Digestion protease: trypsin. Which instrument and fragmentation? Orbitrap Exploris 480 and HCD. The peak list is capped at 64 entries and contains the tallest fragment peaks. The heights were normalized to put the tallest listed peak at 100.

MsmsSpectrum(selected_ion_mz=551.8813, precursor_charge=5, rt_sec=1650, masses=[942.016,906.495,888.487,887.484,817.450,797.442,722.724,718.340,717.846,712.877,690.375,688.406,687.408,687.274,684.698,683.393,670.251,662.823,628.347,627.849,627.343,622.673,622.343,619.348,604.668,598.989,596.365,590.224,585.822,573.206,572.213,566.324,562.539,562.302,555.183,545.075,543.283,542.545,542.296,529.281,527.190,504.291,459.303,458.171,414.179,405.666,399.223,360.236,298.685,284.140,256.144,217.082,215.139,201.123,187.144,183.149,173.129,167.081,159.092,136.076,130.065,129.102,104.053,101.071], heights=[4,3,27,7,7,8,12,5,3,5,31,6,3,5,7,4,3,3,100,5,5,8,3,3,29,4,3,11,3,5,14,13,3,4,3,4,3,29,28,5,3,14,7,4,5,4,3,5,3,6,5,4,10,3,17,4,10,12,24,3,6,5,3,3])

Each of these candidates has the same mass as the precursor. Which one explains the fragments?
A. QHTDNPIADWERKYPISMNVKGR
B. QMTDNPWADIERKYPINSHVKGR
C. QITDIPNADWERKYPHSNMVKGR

B: QMTDNPWADIERKYPINSHVKGR.

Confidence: near certain
Peaks accounted for:
a1 101.071
imm(M) 104.053
imm(Y) 136.076
imm(W) 159.092
TD internal 217.082
PW-CO internal 256.144
PW internal 284.140
y5++ 298.685
y3 360.236
y7++ 399.223
b4-H2O 458.171
y4 459.303
y9++ 504.291
y14+++ 566.324
b5-H2O 572.213
y10++ 585.822
b5 590.224
y5 596.365
y15+++ 604.668
y16+++ 628.347
b6-NH3 670.251
y6 683.393
b6 687.274
y17+++ 690.375
y18+++ 722.724
y7 797.442
y15++ 906.495
y16++ 942.016